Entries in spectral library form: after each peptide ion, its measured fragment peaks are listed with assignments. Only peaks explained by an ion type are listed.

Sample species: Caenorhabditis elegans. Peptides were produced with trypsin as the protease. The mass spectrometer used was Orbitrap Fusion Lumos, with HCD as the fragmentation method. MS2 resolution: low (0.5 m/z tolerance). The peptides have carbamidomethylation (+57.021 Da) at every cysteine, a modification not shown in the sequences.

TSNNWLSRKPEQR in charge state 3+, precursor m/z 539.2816
265.3	28	y4²⁺
303.3	113	y2 or b3
407.6	25	y6²⁺
417.2	22	b4
451.0	142	y7²⁺
476.9	115	y11³⁺
506.0	160	y12³⁺
507.6	305	y8²⁺
529.3	153	y4
530.3	49	y4 13C
600.4	112	y9²⁺
657.8	388	y10²⁺ or b11²⁺
714.9	999	y11²⁺
Reliability: 0.99

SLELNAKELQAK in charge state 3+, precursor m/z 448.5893
201.1	162	b2
218.2	239	y2
329.2	93	y3-NH3
339.1	179	y9³⁺
346.2	77	y3
451.3	374	y8²⁺
459.3	170	y4
508.1	529	y9²⁺
563.6	689	b10²⁺
572.6	999	y10²⁺
588.4	233	y5
629.1	244	y11²⁺
716.5	239	y6
717.6	85	y6 13C
787.4	140	y7
788.6	52	y7 13C
901.5	289	y8
902.3	69	y8 13C
Reliability: 0.99

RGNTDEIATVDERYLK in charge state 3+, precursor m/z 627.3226
260.3	48	y2
272.6	82	b5²⁺
354.8	214	y5²⁺
393.8	109	b7²⁺
429.3	107	b4 or b8²⁺
462.0	140	y7²⁺
470.9	94	b9-H2O²⁺
480.2	156	b9²⁺
512.4	230	y8²⁺
544.3	204	b5
545.3	45	b5 13C
547.9	203	y9²⁺
562.4	60	y4-NH3
604.6	107	y10²⁺
621.6	544	parent-H2O³⁺
673.4	999	b6
674.6	80	b6 13C
708.5	160	y5
709.4	63	y5 13C
729.6	133	b13²⁺
786.4	433	b7
787.4	68	b7 13C
805.5	52	y6-H2O
811.0	191	b14²⁺
823.4	442	y6
824.5	76	y6 13C
853.4	198	y15-H2O²⁺
857.4	261	b8
858.4	79	b8 13C
867.6	418	b15²⁺
922.5	284	y7
923.5	52	y7 13C
958.3	117	b9
1023.6	417	y8
1024.6	104	y8 13C
1094.6	319	y9
1095.6	97	y9 13C
Reliability: 0.99

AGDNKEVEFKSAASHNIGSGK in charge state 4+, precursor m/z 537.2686
348.3	392	y4
422.2	112	b8²⁺
435.6	739	y13³⁺
461.2	287	y5
462.3	115	y5 13C
471.3	187	y10²⁺
478.3	121	y14³⁺
554.5	121	y16³⁺
562.9	999	b16³⁺
575.3	579	y6
576.5	148	y6 13C
579.1	340	y12²⁺
652.5	288	y13²⁺
673.7	557	y19³⁺
692.7	515	y20³⁺
714.3	200	b7
717.0	119	y14²⁺
766.5	127	y15²⁺
799.5	163	y8
843.5	331	b8 or b16²⁺
990.4	191	b9
Reliability: 0.99

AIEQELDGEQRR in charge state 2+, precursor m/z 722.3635
331.2	66	y2
437.3	278	y7²⁺
442.2	121	b4
459.3	160	y3
543.2	49	a5
565.9	409	y9²⁺
571.3	132	b5 or y4-NH3
628.4	180	y5-NH3
630.4	182	y10²⁺
645.4	999	y5
646.3	98	y5 13C
684.4	107	b6
713.7	476	parent-H2O²⁺
781.4	85	b7-H2O
799.3	355	b7
873.4	67	y7
985.4	194	b9
1113.4	125	b10
1269.6	161	b11
Reliability: 0.99

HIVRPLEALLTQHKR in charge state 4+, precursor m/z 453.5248
220.9	193	y3²⁺
223.2	313	a2
251.1	192	b2
303.3	234	y2
391.7	64	y6²⁺
423.6	210	b7²⁺
440.3	499	y3
441.4	78	y3 13C
515.5	999	b9²⁺
521.3	585	y13³⁺
548.5	59	y9²⁺
559.0	387	y14³⁺
568.4	284	y4
569.4	76	y4 13C
572.0	165	b10²⁺
622.5	92	b11²⁺
653.6	122	y11²⁺
669.4	292	y5
670.2	80	y5 13C
782.5	114	y6
916.5	228	b8
917.4	87	b8 13C
Reliability: 0.99